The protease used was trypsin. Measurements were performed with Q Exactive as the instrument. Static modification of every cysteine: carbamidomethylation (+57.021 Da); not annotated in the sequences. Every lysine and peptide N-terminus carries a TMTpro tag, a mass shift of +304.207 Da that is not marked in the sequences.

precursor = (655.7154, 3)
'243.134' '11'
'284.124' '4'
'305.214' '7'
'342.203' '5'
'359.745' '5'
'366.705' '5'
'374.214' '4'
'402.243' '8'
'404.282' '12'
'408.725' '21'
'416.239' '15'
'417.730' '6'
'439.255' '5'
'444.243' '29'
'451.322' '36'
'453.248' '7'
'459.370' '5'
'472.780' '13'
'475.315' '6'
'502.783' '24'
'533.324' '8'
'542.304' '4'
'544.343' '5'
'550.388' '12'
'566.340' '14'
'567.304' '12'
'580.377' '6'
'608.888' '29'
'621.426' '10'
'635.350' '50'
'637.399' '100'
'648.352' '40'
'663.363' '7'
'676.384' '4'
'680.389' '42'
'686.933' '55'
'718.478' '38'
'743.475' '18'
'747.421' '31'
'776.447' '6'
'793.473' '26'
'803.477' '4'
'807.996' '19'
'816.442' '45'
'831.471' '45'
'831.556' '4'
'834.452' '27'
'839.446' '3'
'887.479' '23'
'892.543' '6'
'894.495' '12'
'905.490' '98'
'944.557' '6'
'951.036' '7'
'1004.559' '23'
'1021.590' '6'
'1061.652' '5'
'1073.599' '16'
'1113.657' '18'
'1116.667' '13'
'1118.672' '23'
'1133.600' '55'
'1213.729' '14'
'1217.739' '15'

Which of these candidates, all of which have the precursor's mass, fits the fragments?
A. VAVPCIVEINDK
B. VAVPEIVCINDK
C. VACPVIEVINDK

C fits best. Matched b and y ion counts: 9 for A, 6 for B and 11 for C.

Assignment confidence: 0.99
Fragment annotation:
mz,ion
635.350,b(3)
831.471,b(5)
680.389,y(3)
451.322,y(1)
793.473,y(4)
502.783,y(6)-NH3^2
1004.559,y(6)-NH3
1073.599,b(7)
1116.667,y(7)-H2O
404.282,b(1)
663.363,y(3)-NH3
305.214,whole tag
892.543,y(5)
776.447,y(4)-NH3
944.557,b(6)
1021.590,y(6)
475.315,b(2)
439.255,int PVIE
342.203,int VIE
803.477,a(5)